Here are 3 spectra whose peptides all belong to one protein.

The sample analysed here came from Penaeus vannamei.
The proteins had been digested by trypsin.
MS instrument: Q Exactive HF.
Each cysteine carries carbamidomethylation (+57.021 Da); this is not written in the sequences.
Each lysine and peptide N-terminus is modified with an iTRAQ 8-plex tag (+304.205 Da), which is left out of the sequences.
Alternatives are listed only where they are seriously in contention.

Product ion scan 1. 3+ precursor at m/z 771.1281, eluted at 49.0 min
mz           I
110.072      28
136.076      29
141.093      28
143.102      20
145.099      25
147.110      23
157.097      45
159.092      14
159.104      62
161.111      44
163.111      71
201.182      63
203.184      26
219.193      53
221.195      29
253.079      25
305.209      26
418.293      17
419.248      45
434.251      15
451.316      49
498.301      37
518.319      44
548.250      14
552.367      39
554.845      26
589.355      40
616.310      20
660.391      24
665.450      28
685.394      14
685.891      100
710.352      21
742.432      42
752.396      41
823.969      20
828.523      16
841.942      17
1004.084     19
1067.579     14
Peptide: EKEIFDLYLTK [almost certain]
Peak identities: 136.076: Y immonium; 434.251: b1; 451.316: y1; 498.301: b3++; 552.367: y2; 554.845: b4++; 665.450: y3; 685.891: b6++; 742.432: b7++; 823.969: b8++; 828.523: y4

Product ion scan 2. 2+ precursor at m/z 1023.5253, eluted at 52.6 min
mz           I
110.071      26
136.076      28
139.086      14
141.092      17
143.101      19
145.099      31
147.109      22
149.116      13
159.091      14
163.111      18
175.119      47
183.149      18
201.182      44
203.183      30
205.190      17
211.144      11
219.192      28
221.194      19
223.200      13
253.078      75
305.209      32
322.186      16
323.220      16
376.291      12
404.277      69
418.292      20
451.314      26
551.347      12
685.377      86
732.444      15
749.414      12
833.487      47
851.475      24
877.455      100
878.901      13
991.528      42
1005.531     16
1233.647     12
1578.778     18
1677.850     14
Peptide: VFM(+15.99)DEVGDTPVTIFR [almost certain]
Peak identities: 175.119: y1; 322.186: y2; 376.291: a1; 404.277: b1; 551.347: b2; 732.444: y6; 749.414: b4-CH4SO; 833.487: y7; 991.528: parent-CH4SO++; 1005.531: y9; 1233.647: y11; 1578.778: y14-CH4SO

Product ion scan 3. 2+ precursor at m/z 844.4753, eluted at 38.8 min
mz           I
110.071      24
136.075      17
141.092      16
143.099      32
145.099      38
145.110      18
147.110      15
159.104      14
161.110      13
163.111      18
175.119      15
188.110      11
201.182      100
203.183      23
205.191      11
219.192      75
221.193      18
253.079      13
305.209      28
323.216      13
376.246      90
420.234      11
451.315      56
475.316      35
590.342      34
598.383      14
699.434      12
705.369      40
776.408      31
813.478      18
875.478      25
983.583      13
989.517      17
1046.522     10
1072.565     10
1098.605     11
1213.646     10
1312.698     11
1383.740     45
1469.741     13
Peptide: AVDDAVNTFK [almost certain]
Peak identities: 305.209: cleaved tag; 376.246: b1; 451.315: y1; 475.316: b2; 590.342: b3; 598.383: y2; 699.434: y3; 705.369: b4; 776.408: b5; 813.478: y4; 875.478: b6; 983.583: y6; 989.517: b7; 1072.565: b8-H2O; 1098.605: y7; 1213.646: y8; 1312.698: y9

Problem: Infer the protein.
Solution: T-complex protein 1 subunit theta (C7M84_009137, A0A3R7QPD2).

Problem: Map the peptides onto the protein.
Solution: VFMDEVGDTPVTIFR (350-364), AVDDAVNTFK (391-400), EKEIFDLYLTK (494-504).

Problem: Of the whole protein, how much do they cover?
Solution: Coverage 7% (36/546 residues).